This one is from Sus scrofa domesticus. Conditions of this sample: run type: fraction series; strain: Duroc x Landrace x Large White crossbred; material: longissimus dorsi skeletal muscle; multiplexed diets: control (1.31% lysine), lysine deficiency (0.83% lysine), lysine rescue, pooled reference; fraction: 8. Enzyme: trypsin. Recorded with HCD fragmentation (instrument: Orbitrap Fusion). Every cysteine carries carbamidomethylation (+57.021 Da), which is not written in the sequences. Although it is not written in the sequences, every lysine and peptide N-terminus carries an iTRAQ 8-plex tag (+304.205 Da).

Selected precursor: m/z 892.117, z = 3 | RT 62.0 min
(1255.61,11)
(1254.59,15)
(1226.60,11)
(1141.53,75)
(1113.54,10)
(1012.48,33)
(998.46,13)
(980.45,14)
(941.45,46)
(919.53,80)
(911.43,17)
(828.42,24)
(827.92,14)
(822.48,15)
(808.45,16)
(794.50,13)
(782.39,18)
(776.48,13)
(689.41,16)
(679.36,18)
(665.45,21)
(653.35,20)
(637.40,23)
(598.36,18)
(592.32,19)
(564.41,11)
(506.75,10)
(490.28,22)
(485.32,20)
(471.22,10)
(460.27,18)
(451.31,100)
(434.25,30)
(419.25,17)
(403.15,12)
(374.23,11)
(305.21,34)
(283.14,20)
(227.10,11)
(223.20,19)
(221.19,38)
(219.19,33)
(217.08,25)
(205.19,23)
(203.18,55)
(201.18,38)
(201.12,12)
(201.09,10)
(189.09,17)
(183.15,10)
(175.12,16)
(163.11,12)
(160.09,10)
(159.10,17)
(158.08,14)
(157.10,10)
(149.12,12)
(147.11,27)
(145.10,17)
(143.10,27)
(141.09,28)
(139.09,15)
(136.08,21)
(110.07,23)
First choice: ESASFDAEISEADVPGQWK
ID confidence: very strong, 99%
Bonds covered: 10 of 18 | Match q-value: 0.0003 | Neutral mass: 2673.329 Da | Stretches of unproven order: S2-A3, F5-D6, I9-V14, G16-Q17
Marked peaks:
* 283.14 = PGQ internal
* 403.15 = SEAD internal
* 434.25 = b1
* 451.31 = y1
* 460.27 = y5(2+)
* 592.32 = b3
* 637.40 = y2
* 679.36 = b4
* 822.48 = y4
* 919.53 = y5
* 941.45 = b6
* 1012.48 = b7
* 1113.54 = a8
* 1141.53 = b8